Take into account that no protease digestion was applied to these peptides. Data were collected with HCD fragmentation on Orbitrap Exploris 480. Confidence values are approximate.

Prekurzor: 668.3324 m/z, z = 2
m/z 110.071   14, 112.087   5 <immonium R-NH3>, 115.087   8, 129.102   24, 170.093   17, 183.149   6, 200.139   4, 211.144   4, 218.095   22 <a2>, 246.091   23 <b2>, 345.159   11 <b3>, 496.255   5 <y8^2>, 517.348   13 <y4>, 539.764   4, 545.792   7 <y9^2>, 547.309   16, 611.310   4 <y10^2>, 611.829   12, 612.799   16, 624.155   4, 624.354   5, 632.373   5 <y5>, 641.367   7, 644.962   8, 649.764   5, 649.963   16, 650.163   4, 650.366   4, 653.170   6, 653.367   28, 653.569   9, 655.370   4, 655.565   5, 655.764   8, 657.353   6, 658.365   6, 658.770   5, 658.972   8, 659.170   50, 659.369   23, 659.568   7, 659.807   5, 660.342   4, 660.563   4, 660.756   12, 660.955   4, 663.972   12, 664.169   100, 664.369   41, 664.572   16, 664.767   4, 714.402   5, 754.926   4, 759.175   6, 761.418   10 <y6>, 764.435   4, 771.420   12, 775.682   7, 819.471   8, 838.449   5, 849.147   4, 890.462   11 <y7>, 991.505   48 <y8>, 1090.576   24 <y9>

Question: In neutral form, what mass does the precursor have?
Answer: That works out to 1334.650 Da: (m/z − 1.00728) × 2.

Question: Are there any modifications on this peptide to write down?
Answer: No, there is none to report.

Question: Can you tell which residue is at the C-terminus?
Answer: Residue: leucine or isoleucine (L/I).

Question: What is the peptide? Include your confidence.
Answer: NMVTEEDKRTL, probability 99%

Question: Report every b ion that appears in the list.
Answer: b2 and b3.